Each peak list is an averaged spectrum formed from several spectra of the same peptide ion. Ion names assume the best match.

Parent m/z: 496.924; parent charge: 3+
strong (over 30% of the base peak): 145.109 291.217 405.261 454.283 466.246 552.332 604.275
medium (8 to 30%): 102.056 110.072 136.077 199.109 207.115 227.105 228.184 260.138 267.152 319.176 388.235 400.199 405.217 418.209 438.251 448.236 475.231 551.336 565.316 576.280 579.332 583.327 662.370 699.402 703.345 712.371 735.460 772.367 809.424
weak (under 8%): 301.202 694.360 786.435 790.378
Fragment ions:
291.22 y(1) +K(+144.10)
405.26 y(2) +N
552.33 y(3) +F
699.40 y(4) +F
786.44 y(5) +S
260.14 b(1) +(+144.10)-D
418.21 b(3) +GT
475.23 b(4) +G
604.28 b(5) +E
703.35 b(6) +V
790.38 b(7) +S
388.24 y(2)-NH3
400.20 b(3)-H2O
772.37 b(7)-H2O
576.28 a(5)
102.06 imm(E)
145.11 cleaved tag
Best hit: (+144.10)-DGTGEVSFFNK(+144.10), 99%
PTMs: an iTRAQ 4-plex tag on the N-terminus and an iTRAQ 4-plex tag on K11 | Matched intensity: 58% | Stretches of unproven order: G2-T3

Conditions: The analysed material came from Plasmodium falciparum. For these spectra the fragmentation method was HCD.